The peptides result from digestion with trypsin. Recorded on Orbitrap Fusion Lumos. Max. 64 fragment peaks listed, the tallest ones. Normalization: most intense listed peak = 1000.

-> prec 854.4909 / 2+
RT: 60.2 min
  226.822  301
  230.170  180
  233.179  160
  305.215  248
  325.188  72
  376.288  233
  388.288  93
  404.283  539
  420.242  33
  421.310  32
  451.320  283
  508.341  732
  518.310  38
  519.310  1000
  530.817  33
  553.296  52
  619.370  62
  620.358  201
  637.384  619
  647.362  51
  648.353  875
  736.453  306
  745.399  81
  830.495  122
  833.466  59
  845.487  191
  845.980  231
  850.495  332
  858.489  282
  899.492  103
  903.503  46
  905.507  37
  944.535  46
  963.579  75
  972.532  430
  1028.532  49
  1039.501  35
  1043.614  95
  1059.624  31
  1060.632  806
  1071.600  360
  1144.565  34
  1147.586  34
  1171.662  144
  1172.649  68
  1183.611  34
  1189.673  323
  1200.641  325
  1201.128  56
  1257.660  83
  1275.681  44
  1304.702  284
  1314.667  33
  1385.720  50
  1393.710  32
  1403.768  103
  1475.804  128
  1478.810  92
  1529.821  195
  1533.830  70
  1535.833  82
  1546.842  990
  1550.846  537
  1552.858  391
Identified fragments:
ion	m/z
y(1) +K(+304.21)	451.320
y(2) +G	508.341
y(3) +E	637.384
y(4) +V	736.453
y(5) +N	850.495
y(6) +L	963.579
y(7) +P	1060.632
y(7)++	530.817
y(8) +E	1189.673
y(9) +D	1304.702
b(1) +(+304.21)-V	404.283
b(2) +D	519.310
b(3) +E	648.353
b(4) +P	745.399
b(5) +L	858.489
b(6) +N	972.532
b(7) +V	1071.600
b(8) +E	1200.641
b(9) +G	1257.660
y(3)-H2O	619.370
y(5)-NH3	833.466
y(7)-NH3	1043.614
y(8)-H2O	1171.662
y(8)-NH3	1172.649
b(8)-NH3	1183.611
a(1)	376.288
a(3)	620.358
a(5)	830.495
a(6)	944.535
precursor-H2O++	845.487
precursor-NH3++	845.980
int PLN	325.188
int PLNVE	553.296
cleaved tag	305.215
Peptide: (+304.21)-VDEPLNVEGK(+304.21) - 0.99
Mods: a TMTpro tag on the N-terminus and a TMTpro tag on K10
Formula: C63[13C]14H128N14[15N]4O24
Mass error: -1.6 ppm
Intensity explained: 70%
Backbone bonds with an ion: 9 of 9
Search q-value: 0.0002